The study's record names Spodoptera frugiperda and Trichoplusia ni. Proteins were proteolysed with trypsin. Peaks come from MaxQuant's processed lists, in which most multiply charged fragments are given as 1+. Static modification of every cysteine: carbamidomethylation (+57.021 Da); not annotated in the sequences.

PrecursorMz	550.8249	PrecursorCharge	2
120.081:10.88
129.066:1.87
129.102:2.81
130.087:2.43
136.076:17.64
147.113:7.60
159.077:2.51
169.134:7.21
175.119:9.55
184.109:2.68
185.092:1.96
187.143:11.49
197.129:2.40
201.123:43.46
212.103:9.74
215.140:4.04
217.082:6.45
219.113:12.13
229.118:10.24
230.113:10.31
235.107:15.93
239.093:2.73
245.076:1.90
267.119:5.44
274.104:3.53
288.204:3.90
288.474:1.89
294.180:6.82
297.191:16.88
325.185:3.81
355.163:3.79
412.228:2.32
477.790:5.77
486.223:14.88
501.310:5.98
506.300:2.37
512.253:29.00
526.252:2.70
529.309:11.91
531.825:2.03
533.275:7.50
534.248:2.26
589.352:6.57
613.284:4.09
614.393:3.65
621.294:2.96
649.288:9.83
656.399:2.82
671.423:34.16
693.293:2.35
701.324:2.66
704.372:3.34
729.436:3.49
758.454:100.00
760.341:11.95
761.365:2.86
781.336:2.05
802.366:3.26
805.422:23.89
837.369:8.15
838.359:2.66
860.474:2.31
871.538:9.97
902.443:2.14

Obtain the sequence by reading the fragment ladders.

The neutral mass of the precursor (m/z 550.8249, 2+) is 1099.635 Da.

The y ladder begins at 19.018 (water plus a proton) and is read from the C-terminus:
y1 175.119: +156.101 = R
y2 288.204: +113.085 = L/I
y4 501.310: +213.106 = a mass that would fit G + R, or N + V
y5 614.393: +113.083 = L/I
y6 671.423: +57.030 = G
y7 758.454: +87.031 = S
y8 871.538: +113.084 = L/I
From: last y ion; to: whole peptide (MH+); difference: 229.10 = a mass that would fit Q + T

b ladder, read from the N-terminal end, beginning with a proton (1.007):
b? 129.066: +128.059 = a mass that would fit Q, or A + G
b? 230.113: +101.047 = T

These steps get as far as [gap 128.059]TLSGL[gap 213.106]LR, leaving the gaps open. L is written for L/I.

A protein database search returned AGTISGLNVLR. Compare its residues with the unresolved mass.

- AG: calculated 128.059, observed 128.059
- NV: calculated 213.111, observed 213.106
Calculated mass 1099.635 Da; observed 1099.635 Da.

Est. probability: 0.99
Assigned peaks:
758.454 → y7
671.423 → y6
230.113 → b3
871.538 → y8
212.103 → b3-H2O
175.119 → y1
501.310 → y4
477.790 → y9-H2O²⁺
288.204 → y2
325.185 → b4-H2O
614.393 → y5
506.300 → y10-H2O²⁺
129.066 → b2